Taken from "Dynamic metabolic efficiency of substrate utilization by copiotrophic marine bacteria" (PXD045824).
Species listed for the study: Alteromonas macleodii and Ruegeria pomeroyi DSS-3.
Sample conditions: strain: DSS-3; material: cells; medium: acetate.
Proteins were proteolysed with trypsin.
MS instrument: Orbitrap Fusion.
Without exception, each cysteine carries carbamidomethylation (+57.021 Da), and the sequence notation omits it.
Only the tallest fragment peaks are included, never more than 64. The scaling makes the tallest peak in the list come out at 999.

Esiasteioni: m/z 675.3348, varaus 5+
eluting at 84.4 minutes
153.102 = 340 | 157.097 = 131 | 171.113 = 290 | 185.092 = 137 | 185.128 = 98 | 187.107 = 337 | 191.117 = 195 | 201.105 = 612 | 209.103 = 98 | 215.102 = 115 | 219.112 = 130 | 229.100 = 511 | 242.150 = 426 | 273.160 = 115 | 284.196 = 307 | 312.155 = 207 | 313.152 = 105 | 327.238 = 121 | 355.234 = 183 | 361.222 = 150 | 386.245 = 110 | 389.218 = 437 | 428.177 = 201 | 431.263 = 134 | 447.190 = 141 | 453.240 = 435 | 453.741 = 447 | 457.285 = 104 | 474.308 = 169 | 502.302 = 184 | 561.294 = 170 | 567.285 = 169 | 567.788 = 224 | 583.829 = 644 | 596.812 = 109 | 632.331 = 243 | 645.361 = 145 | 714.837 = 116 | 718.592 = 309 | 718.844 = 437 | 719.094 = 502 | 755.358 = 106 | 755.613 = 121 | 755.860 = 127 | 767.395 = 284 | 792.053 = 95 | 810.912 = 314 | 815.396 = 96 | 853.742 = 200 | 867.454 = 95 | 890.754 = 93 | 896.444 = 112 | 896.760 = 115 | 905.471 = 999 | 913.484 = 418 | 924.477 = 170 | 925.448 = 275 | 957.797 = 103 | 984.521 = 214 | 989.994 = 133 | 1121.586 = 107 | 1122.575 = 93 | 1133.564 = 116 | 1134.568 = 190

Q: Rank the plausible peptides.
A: IGIAFPSQDAEGAHMNLSGGGVAAHAPNRDNAVK
Confidence: near certain, 99%
Runners-up: none close

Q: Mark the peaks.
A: 153.10 b2-H2O+; 171.11 b2+; 242.15 GIA internal; 284.20 b3+; 313.15 PSQ internal; 327.24 a4+; 355.23 b4+; 389.22 GIAF internal; 428.18 PSQD internal; 431.26 y4+; 474.31 a5+; 502.30 b5+; 561.29 y10++; 596.81 y11++; 632.33 y12++; 767.40 y16++; 810.91 y17++; 815.40 y25+++; 853.74 y26+++; 867.45 y18++; 913.48 y8+; 924.48 y19++; 957.80 y29+++; 984.52 y9+; 989.99 y20++; 1121.59 y10+
Likely co-fragmented peptide: DVPMPYAANLEK, 2+, precursor 674.33. Ions: 215.10 b2+; 312.16 b3+; 645.36 y6+; 905.47 y8+; 1133.56 y10+